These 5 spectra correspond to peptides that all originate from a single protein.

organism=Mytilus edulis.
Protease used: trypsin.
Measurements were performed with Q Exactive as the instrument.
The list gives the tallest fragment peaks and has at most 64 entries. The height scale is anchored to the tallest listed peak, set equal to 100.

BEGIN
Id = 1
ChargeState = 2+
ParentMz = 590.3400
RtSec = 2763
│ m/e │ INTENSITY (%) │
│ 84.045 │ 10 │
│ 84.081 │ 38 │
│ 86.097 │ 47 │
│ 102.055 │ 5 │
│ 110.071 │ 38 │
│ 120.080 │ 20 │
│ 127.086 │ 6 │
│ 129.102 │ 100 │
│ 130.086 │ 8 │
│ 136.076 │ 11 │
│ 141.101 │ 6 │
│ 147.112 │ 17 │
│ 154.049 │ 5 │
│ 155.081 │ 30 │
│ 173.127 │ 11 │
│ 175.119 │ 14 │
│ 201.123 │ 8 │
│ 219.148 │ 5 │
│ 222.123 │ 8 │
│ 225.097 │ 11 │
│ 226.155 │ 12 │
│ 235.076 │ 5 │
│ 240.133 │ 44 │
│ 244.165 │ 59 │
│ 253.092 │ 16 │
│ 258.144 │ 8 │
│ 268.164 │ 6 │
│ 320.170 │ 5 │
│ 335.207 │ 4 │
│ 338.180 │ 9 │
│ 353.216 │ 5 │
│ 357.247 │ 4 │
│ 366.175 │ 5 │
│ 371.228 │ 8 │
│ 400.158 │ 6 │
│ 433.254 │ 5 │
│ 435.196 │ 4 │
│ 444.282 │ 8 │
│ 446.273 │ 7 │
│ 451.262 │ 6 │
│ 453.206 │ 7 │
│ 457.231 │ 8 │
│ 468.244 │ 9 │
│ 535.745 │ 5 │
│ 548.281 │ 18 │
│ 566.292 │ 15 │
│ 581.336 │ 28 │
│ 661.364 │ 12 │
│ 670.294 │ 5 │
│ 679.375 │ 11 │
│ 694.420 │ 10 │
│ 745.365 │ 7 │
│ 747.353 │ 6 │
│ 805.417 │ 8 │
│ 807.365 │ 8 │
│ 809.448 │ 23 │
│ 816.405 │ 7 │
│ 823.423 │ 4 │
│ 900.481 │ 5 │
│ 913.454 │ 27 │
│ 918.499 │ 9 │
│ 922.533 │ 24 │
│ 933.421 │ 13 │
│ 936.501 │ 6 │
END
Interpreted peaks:
* 147.11 = y1+
* 244.17 = y2+
* 357.25 = y3+
* 444.28 = y4+
* 581.34 = y5+
* 694.42 = y6+
* 809.45 = y7+
* 922.53 = y8+
* 258.14 = b2+
* 371.23 = b3+
* 823.42 = b7+
* 936.50 = b8+
* 129.10 = y1-H2O+
* 130.09 = y1-NH3+
* 226.16 = y2-H2O+
* 240.13 = b2-H2O+
* 353.22 = b3-H2O+
* 468.24 = b4-H2O+
* 805.42 = b7-H2O+
* 918.50 = b8-H2O+
* 102.06 = a1+
* 173.13 = int. SL-CO
* 201.12 = int. SL
* 225.10 = int. HS
* 320.17 = int. IHS-H2O
* 338.18 = int. IHS
* 366.18 = int. DIH
* 451.26 = int. IHSL
* 453.21 = int. DIHS
* 84.05 = E-H2O immonium
* 84.08 = K-NH3 immonium
* 86.10 = L/I immonium
* 110.07 = H immonium
Interpretation: EKIDIHSLPK
Probability correct: 0.99

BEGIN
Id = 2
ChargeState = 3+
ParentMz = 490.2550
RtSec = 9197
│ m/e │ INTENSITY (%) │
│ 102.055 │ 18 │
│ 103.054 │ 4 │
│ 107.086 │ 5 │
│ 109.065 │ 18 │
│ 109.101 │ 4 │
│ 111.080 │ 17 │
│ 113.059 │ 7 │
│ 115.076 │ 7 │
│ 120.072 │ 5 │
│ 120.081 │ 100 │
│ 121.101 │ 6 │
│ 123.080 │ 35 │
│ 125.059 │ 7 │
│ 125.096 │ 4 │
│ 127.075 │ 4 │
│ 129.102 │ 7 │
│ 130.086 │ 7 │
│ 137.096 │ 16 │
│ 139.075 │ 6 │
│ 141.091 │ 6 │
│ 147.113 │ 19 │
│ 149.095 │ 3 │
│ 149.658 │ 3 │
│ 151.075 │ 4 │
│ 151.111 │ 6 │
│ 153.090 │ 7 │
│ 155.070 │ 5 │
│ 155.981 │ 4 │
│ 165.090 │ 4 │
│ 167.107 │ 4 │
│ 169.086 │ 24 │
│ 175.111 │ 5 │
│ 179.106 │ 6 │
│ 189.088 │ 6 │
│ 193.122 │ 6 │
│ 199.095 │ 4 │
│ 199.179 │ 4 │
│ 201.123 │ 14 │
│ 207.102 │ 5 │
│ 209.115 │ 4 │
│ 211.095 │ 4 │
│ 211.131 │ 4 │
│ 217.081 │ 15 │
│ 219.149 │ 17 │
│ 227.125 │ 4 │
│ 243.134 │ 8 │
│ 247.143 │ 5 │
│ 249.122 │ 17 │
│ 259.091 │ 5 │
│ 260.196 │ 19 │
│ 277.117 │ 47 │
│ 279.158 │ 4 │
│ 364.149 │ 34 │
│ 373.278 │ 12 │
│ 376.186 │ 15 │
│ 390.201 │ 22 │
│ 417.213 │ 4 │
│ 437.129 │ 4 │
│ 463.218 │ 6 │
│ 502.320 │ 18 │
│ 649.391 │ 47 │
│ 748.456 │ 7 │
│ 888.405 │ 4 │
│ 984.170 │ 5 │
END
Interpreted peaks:
* 147.11 = y1+
* 260.20 = y2+
* 373.28 = y3+
* 502.32 = y4+
* 649.39 = y5+
* 748.46 = y6+
* 217.08 = b2+
* 364.15 = b3+
* 463.22 = b4+
* 129.10 = y1-H2O+
* 130.09 = y1-NH3+
* 189.09 = a2+
* 376.19 = int. FVE
* 390.20 = int. FEL
* 102.06 = E immonium
* 120.08 = F immonium
Interpretation: TDFVEEVFELIK
Probability correct: 0.99

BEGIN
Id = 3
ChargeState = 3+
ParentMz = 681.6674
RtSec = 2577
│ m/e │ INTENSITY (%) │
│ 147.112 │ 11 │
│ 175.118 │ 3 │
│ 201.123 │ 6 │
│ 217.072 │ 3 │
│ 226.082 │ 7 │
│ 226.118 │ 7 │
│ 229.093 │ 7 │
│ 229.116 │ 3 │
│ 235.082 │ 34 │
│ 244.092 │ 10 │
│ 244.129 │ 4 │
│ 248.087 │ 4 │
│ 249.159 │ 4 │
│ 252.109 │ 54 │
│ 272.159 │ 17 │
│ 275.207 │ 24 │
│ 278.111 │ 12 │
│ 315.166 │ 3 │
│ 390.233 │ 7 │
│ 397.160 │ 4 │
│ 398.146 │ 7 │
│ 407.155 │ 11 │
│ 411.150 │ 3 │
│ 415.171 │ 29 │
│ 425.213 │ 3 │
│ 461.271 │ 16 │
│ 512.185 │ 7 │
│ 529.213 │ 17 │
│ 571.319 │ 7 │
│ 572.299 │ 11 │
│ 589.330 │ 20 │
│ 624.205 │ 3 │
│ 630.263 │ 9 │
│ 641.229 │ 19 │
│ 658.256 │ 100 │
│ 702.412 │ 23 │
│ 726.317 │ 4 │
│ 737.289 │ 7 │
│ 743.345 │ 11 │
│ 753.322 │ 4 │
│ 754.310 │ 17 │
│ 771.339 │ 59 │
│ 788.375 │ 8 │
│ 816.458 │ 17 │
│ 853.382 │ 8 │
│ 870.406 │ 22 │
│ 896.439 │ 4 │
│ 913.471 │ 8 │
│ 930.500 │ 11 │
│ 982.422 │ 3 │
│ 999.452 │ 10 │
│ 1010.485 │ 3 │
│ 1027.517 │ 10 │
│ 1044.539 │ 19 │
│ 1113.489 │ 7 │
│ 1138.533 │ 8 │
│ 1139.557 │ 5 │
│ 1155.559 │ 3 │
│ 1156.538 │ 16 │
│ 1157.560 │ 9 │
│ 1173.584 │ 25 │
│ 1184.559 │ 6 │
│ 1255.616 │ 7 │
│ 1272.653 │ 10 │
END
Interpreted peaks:
* 147.11 = y1+
* 275.21 = y2+
* 390.23 = y3+
* 461.27 = y4+
* 589.33 = y5+
* 702.41 = y6+
* 816.46 = y7+
* 930.50 = y8+
* 1044.54 = y9+
* 1173.58 = y10+
* 1272.65 = y11+
* 896.44 = y15++
* 252.11 = b2+
* 415.17 = b3+
* 529.21 = b4+
* 658.26 = b5+
* 771.34 = b6+
* 870.41 = b7+
* 999.45 = b8+
* 1113.49 = b9+
* 571.32 = y5-H2O+
* 572.30 = y5-NH3+
* 913.47 = y8-NH3+
* 1027.52 = y9-NH3+
* 1255.62 = y11-NH3+
* 235.08 = b2-NH3+
* 397.16 = b3-H2O+
* 398.15 = b3-NH3+
* 512.19 = b4-NH3+
* 641.23 = b5-NH3+
* 753.32 = b6-H2O+
* 754.31 = b6-NH3+
* 853.38 = b7-NH3+
* 982.42 = b8-NH3+
* 630.26 = a5+
* 743.35 = a6+
* 201.12 = int. VE-CO
* 226.08 = int. NE-H2O
* 229.09 = int. NN
* 229.12 = int. VE
* 244.09 = int. NE
* 244.13 = int. DK
* 278.11 = int. YN
* 315.17 = int. ADK
* 407.16 = int. YNE
Interpretation: NHYNEIVENNNLQADKK
Probability correct: 0.99

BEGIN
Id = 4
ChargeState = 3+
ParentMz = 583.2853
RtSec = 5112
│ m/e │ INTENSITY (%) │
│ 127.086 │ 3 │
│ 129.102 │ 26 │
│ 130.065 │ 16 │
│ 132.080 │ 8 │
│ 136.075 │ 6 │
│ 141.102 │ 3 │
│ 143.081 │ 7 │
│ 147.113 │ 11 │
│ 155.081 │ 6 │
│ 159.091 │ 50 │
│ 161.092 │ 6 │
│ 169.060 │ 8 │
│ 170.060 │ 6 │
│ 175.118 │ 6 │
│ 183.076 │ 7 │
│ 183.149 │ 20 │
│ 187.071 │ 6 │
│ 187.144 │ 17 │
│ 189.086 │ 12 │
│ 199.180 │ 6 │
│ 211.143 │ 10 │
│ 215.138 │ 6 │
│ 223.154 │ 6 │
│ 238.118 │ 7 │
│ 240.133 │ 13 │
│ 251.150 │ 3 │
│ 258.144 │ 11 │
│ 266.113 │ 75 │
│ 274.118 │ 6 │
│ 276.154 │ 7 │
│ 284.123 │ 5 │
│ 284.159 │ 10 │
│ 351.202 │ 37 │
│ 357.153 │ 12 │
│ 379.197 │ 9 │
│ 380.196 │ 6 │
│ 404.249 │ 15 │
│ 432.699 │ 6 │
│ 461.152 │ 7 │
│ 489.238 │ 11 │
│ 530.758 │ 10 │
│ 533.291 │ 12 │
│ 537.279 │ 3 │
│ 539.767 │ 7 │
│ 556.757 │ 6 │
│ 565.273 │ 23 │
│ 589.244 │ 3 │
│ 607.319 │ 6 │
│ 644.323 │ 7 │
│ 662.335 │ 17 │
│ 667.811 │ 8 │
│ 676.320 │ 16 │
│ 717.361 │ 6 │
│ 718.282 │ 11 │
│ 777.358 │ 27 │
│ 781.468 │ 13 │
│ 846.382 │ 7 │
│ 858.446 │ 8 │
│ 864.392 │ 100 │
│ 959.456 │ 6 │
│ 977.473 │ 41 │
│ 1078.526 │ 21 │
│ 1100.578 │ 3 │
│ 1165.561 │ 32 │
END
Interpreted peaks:
* 147.11 = y1+
* 276.15 = y2+
* 404.25 = y3+
* 533.29 = y4+
* 662.34 = y5+
* 777.36 = y6+
* 864.39 = y7+
* 432.70 = y7++
* 977.47 = y8+
* 489.24 = y8++
* 1078.53 = y9+
* 539.77 = y9++
* 1165.56 = y10+
* 676.32 = y11++
* 187.07 = b2+
* 284.12 = b3+
* 129.10 = y1-H2O+
* 258.14 = y2-H2O+
* 644.32 = y5-H2O+
* 846.38 = y7-H2O+
* 959.46 = y8-H2O+
* 530.76 = y9-H2O++
* 667.81 = y11-NH3++
* 169.06 = b2-H2O+
* 266.11 = b3-H2O+
* 379.20 = b4-H2O+
* 565.27 = b5-H2O+
* 127.09 = int. GP-CO
* 155.08 = int. GP
* 161.09 = int. ST-CO
* 183.15 = int. PL-CO
* 187.14 = int. TL-CO
* 189.09 = int. ST
* 211.14 = int. PL
* 215.14 = int. TL
* 274.12 = int. WS
* 461.15 = int. SDEE
* 159.09 = W immonium
Interpretation: EGPLWSTLSDEEKEK
Probability correct: 0.99

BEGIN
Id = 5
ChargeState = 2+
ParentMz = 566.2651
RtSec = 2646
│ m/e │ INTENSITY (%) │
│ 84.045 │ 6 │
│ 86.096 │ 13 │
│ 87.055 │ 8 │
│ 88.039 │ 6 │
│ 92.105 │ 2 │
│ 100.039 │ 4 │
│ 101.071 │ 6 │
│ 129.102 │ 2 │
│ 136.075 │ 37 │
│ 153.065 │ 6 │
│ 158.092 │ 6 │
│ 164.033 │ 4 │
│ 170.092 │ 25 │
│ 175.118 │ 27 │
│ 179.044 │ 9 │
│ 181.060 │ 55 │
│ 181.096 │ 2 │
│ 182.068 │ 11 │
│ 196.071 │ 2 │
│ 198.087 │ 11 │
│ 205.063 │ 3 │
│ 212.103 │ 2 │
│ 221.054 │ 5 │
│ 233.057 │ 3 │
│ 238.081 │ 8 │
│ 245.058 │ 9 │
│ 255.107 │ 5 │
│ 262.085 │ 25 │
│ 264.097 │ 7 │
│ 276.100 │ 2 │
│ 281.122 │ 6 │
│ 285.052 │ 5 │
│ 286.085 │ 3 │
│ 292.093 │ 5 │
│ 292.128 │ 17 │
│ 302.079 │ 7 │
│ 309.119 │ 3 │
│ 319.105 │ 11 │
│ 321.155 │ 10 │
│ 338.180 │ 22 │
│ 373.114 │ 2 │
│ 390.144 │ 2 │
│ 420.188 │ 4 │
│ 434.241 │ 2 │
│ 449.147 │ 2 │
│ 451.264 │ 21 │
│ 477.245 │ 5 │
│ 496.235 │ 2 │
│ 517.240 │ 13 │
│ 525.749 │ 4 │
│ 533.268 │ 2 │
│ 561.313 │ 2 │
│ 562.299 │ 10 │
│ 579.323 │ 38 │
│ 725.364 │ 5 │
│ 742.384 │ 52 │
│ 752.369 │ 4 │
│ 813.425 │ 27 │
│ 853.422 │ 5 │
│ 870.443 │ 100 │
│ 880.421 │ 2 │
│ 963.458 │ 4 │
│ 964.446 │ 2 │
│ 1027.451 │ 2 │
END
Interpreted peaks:
* 175.12 = y1+
* 338.18 = y2+
* 451.26 = y3+
* 579.32 = y4+
* 742.38 = y5+
* 813.43 = y6+
* 870.44 = y7+
* 262.09 = b2+
* 319.11 = b3+
* 390.14 = b4+
* 158.09 = y1-NH3+
* 321.16 = y2-NH3+
* 434.24 = y3-NH3+
* 561.31 = y4-H2O+
* 562.30 = y4-NH3+
* 725.36 = y5-NH3+
* 853.42 = y7-NH3+
* 198.09 = b2-CH4SO+
* 245.06 = b2-NH3+
* 255.11 = b3-CH4SO+
* 302.08 = b3-NH3+
* 373.11 = b4-NH3+
* 87.06 = a1+
* 205.06 = int. M(+15.99)G
* 276.10 = int. M(+15.99)GA
* 292.13 = int. YQ
* 420.19 = int. GAYQ
* 84.05 = Q-NH3 immonium
* 86.10 = L/I immonium
* 101.07 = Q immonium
* 136.08 = Y immonium
Interpretation: NM(+15.99)GAYQIYR
Probability correct: 0.99

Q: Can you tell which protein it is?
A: TFAM (MEDL_12468, A0A8S3QLQ9).

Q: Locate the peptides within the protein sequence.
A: EKIDIHSLPK (43-52), NHYNEIVENNNLQADKK (67-83), NMGAYQIYR (197-205), EGPLWSTLSDEEKEK (210-224), TDFVEEVFELIK (253-264).

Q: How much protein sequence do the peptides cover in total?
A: 23% of the sequence (63 out of 273 residues).